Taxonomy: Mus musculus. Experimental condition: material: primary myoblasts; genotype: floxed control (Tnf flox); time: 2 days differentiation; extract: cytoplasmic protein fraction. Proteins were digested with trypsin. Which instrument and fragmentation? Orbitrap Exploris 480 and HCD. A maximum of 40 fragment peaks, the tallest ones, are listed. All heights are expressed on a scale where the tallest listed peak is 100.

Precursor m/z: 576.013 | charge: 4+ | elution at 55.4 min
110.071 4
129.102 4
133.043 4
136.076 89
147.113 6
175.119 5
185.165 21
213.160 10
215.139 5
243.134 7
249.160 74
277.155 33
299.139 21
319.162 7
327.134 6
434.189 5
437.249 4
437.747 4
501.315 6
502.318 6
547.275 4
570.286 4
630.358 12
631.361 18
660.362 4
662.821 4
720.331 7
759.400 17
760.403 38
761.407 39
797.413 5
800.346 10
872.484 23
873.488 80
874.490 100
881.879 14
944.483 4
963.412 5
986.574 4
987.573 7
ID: IVYYYC(cam)DADGHFHLIDGDK (confidence 99%)
Modified residues: carbamidomethylation on C6 | Matched intensity: 29% | Backbone bonds with an ion: 13 of 18 | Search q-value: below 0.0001
Labelled peaks: 110.071 is imm H; 129.102 is y1-H2O; 133.043 is imm C(cam); 136.076 is imm Y; 147.113 is y1; 185.165 is a2; 213.160 is b2; 319.162 is y3; 434.189 is y4; 547.275 is y5; 660.362 is y6; 662.821 is y12(2+); 720.331 is y13(2+); 797.413 is y7; 800.346 is y14(2+); 881.879 is y15(2+); 944.483 is y8; 963.412 is y16(2+)
Probably co-isolated: YIIEELNVR, 2+, precursor 574.82. Ions: 175.119 is y1; 277.155 is b2; 501.315 is y4; 630.358 is y5; 759.400 is y6; 761.407 is b6; 872.484 is y7